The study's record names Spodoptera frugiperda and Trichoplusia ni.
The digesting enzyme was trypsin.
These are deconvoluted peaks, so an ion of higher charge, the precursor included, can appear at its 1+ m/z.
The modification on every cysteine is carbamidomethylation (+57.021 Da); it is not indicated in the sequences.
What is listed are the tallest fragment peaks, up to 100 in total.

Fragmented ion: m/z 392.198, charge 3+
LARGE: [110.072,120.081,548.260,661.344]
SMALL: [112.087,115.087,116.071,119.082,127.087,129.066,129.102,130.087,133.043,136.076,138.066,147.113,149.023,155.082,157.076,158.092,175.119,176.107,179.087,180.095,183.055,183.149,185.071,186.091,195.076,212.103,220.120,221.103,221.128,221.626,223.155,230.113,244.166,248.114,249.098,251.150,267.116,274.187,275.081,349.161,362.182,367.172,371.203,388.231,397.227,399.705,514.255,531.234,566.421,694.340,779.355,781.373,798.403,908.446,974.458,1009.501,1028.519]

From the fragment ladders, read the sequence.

At charge 3+, a precursor m/z of 392.198 gives a neutral mass of 1173.572 Da.

y series | from C-terminus | start H2O + H+ (19.018):
y1 175.119: +156.101 = R
y2 274.187: +99.068 = V
y3 388.231: +114.044 = N
y4 548.260: +160.029 = C(+57.02)
y5 661.344: +113.084 = L/I
y6 798.403: +137.059 = H
Last y ion to MH+: 376.18 = an open gap

Sequence with mass gaps: <gap 376.18>HLCNVR. Any L could be I.

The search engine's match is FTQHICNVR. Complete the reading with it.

FTQ accounts for the 376.18 gap (calc. 376.175).
Peptide mass: 1173.571 Da (calculated).

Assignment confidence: very strong, 99%
Peak assignments:
- immonium H, 110.072
- immonium R-NH3, 112.087
- immonium F, 120.081
- immonium C(cam), 133.043
- y1-NH3, 158.092
- y1, 175.119
- internal TQ-H2O, 212.103
- a2, 221.128
- internal HI-CO, 223.155
- internal TQ, 230.113
- internal HI, 251.150
- y2, 274.187
- internal CN, 275.081
- internal TQH-H2O, 349.161
- internal TQH, 367.172
- y3-NH3, 371.203
- y3, 388.231
- y6^2+, 399.705
- y8^2+, 514.255
- y4-NH3, 531.234
- y4, 548.260
- y5, 661.344
- y6-NH3, 781.373
- y6, 798.403
- y8-H2O, 1009.501